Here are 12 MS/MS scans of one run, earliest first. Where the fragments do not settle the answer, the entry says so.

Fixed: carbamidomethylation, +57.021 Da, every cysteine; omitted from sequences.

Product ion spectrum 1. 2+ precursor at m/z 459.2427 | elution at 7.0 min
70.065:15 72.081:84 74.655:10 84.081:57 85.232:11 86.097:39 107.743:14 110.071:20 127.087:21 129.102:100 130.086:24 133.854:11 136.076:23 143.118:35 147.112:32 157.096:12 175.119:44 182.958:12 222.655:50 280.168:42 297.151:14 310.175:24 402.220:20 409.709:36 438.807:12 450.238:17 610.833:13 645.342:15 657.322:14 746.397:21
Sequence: unidentified

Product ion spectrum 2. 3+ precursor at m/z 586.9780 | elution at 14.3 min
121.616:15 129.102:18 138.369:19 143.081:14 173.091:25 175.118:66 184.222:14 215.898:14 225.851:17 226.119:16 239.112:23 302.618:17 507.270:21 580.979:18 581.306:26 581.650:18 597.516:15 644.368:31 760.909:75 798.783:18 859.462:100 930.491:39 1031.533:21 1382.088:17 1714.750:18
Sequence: no confident match

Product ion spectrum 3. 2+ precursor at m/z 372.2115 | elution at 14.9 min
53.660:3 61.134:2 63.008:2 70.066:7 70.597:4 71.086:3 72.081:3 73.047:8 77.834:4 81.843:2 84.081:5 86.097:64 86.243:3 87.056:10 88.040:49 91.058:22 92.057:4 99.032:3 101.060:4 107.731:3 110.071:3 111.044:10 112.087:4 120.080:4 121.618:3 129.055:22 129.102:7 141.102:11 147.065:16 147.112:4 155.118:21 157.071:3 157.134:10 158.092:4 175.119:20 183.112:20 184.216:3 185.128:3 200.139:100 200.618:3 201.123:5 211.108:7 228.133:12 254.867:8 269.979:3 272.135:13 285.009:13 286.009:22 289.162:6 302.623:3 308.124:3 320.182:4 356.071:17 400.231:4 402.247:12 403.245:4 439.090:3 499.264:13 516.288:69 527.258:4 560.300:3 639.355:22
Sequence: QVNLGGR [0.50]
What each peak is:
* 72.08 = imm. V
* 86.10 = imm. L/I
* 87.06 = imm. N
* 112.09 = imm. R-NH3
* 158.09 = y1-NH3
* 175.12 = y1
* 200.14 = a2
* 211.11 = b2-NH3
* 228.13 = b2
* 272.14 = y3-NH3
* 289.16 = y3
* 402.25 = y4
* 499.26 = y5-NH3
* 516.29 = y5

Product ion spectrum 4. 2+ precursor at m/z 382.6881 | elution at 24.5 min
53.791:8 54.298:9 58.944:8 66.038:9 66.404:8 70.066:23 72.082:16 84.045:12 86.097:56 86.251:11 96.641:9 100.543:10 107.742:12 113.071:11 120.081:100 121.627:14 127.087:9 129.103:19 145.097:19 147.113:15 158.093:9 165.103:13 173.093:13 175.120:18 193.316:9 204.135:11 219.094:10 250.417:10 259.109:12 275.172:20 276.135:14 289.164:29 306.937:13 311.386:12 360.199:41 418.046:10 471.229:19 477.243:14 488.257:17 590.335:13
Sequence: no confident match

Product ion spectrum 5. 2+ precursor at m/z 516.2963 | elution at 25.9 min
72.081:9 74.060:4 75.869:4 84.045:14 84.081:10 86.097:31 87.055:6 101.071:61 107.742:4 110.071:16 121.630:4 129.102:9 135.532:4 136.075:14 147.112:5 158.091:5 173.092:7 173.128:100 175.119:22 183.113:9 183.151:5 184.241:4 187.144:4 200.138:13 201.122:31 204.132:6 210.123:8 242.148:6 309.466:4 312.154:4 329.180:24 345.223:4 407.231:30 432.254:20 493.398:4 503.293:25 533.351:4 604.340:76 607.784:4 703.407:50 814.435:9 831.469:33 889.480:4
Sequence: VTQISLSAGR [0.65]
What each peak is:
* 72.08 = imm. V
* 74.06 = imm. T
* 84.05 = imm. Q-NH3
* 86.10 = imm. L/I
* 101.07 = imm. Q
* 158.09 = y1-NH3
* 173.13 = a2
* 175.12 = y1
* 183.11 = b2-H2O
* 201.12 = b2
* 242.15 = int. QI
* 312.15 = b3-NH3
* 329.18 = b3
* 407.23 = y8-H2O++
* 503.29 = y5
* 703.41 = y7
* 814.44 = y8-NH3
* 831.47 = y8

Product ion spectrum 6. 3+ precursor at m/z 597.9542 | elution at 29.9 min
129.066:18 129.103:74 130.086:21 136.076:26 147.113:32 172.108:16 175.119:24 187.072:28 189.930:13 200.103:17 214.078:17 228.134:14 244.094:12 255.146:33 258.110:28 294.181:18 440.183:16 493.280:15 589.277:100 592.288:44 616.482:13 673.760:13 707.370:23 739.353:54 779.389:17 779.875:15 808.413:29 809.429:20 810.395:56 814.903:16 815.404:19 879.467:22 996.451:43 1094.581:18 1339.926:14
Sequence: not identified

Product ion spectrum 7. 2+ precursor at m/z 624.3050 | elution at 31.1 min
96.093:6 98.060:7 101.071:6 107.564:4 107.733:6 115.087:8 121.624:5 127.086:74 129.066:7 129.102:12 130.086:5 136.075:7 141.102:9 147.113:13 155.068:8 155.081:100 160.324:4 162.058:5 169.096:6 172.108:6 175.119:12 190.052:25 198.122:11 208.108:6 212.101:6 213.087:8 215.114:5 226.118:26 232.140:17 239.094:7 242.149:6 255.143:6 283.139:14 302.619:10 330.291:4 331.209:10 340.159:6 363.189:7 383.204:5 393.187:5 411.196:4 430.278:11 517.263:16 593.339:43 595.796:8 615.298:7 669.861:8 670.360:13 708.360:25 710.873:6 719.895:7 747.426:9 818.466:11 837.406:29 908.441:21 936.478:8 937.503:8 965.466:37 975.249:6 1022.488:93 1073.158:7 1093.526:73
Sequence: none found

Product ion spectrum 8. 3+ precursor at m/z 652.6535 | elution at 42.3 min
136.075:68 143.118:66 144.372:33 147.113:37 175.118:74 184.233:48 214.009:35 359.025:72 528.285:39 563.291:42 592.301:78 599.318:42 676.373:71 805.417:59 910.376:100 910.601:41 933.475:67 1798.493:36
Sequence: AVTEHDDAALQELMEKR [0.90]
PTMs: none; Theoretical neutral mass: 1954.9418 Da; Precursor error: -1.6 ppm; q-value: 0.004
What each peak is:
* 143.12 = a2
* 175.12 = y1
* 563.29 = y4
* 676.37 = y5
* 805.42 = y6
* 910.38 = b9
* 933.48 = y7

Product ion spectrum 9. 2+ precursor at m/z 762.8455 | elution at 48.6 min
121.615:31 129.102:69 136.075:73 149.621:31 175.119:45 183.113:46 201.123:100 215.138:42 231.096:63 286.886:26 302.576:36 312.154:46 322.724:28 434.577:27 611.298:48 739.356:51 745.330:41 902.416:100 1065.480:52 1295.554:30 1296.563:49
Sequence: no reliable match

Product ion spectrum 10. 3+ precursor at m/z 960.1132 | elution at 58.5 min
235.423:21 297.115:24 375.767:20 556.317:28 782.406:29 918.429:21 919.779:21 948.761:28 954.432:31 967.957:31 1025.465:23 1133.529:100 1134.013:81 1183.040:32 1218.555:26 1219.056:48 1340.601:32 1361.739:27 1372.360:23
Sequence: QANEAVTDDVGESERCPVVLEEEFR [0.90]
PTMs: only the fixed ones; Theoretical neutral mass: 2877.3087 Da; Precursor error: +3.2 ppm; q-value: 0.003
What each peak is:
* 297.12 = b3-NH3
* 918.43 = y15++
* 954.43 = precursor-NH3+++
* 967.96 = y16++
* 1025.47 = y17++
* 1133.53 = y19++
* 1183.04 = y20++
* 1218.56 = y21++
* 1219.06 = y21++ 13C

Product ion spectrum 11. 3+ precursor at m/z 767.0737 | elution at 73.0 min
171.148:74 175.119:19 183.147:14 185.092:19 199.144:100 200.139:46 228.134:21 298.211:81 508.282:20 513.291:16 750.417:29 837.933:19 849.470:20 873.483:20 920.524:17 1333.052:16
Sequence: NIANVLHAGDLSSSAVIEYAVR [0.90]
PTMs: none; Theoretical neutral mass: 2298.1968 Da; Precursor error: +1.1 ppm; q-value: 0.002
What each peak is:
* 175.12 = y1
* 200.14 = a2
* 228.13 = b2
* 508.28 = y4
* 750.42 = y6
* 837.93 = y16++
* 849.47 = y7
* 920.52 = y8

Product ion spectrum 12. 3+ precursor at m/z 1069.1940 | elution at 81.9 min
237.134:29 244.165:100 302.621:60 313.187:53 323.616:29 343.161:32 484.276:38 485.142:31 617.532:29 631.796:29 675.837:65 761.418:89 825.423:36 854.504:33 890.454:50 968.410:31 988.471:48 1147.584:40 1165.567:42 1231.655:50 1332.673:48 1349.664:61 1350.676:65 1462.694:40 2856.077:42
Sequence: none found

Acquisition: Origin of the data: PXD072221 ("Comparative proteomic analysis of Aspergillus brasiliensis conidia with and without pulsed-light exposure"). The sample comes from Aspergillus brasiliensis CBS 101740. Sample details: strain: CBS 101740; material: conidia; treatment: pulsed light; dose: 1.24 J/cm2. Proteolysis was carried out with trypsin. Acquisition instrument: Q Exactive HF.